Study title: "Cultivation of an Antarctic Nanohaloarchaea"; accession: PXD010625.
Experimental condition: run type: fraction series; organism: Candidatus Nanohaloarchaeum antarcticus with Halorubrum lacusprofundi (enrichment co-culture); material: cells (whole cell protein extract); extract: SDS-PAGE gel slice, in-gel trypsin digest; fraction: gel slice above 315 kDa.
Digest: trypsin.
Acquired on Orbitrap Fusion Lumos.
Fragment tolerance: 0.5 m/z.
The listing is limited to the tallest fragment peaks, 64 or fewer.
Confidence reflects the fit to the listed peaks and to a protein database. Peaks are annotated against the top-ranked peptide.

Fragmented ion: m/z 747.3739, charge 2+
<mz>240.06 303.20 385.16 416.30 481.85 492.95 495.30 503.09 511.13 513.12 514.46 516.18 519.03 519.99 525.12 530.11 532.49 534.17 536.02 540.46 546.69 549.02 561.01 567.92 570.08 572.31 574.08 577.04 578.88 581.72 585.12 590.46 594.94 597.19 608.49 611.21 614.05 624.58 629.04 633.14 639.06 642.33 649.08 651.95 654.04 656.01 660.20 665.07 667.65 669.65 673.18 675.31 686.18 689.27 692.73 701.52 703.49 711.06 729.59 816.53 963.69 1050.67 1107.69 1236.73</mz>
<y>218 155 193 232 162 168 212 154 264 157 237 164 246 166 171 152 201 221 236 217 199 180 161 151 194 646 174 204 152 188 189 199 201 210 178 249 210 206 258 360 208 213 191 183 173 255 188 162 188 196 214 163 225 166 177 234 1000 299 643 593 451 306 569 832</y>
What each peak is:
303.20	y3
416.30	y4
572.31	y6
703.49	y7
816.53	y8
963.69	y9
1050.67	y10
1107.69	y11
1236.73	y12
Peptide: EQEGSFLMGVLAGR [0.99]
Mods: none
Chemical formula: C64H104N18O21S
Monoisotopic mass: 1492.7344 Da
Precursor error: -0.8 ppm
Bonds covered: 9 of 13
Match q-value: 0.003